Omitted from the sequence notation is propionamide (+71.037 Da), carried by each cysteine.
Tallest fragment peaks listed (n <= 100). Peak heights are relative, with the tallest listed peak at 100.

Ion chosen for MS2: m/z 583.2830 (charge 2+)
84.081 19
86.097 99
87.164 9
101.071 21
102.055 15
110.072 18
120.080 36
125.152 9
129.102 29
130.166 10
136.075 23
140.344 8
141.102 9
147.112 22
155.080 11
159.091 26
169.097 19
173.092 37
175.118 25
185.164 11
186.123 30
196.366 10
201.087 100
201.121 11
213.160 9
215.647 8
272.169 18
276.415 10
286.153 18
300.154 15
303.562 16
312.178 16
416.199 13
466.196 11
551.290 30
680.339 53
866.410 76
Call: AEVWETFQR
Assignment confidence: 0.99
Not ruled out: n/a
Theoretical neutral mass: 1164.5564 Da
Share of listed intensity explained: 50%
Order not fixed by the main ion series: A1-E2, T6-Q8
Ion assignments: Q immonium (101.071) | E immonium (102.055) | F immonium (120.080) | W immonium (159.091) | a2 (173.092) | y1 (175.118) | b2 (201.087) | y2-NH3 (286.153) | b3 (300.154) | y4 (551.290) | y5 (680.339) | y6 (866.410)

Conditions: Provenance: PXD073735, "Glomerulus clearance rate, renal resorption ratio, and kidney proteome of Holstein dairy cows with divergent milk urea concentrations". Organism of origin: Bos taurus. Recorded for this sample: strain: German Holstein; material: kidney cortex and medulla; medium: total mixed ration, 15% crude protein. Proteins were cut into peptides with trypsin. Source instrument: Q Exactive HF.